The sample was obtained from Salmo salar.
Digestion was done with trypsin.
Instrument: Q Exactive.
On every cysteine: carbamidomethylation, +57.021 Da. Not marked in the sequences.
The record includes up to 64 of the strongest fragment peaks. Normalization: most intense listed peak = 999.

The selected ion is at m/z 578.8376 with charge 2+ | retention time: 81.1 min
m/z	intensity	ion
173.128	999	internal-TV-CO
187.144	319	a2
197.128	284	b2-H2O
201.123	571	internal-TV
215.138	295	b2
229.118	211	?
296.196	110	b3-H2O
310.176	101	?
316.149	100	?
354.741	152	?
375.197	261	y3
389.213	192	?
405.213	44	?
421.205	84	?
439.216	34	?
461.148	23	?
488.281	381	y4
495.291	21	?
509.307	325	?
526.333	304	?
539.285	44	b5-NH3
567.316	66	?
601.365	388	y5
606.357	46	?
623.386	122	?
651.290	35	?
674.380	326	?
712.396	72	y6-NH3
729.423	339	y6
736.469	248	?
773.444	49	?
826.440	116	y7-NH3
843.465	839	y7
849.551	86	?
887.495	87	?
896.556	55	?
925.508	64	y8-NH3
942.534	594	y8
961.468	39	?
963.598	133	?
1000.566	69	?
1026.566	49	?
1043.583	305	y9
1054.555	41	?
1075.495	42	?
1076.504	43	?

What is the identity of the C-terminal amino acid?
R (arginine).

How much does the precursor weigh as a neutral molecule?
1155.661 Da. Working: subtract the proton mass 1.00728 from the m/z, then multiply by 2.

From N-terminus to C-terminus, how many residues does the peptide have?
A total of 10 residues.

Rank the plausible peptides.
ITVNQLLAER
Probability correct: 99%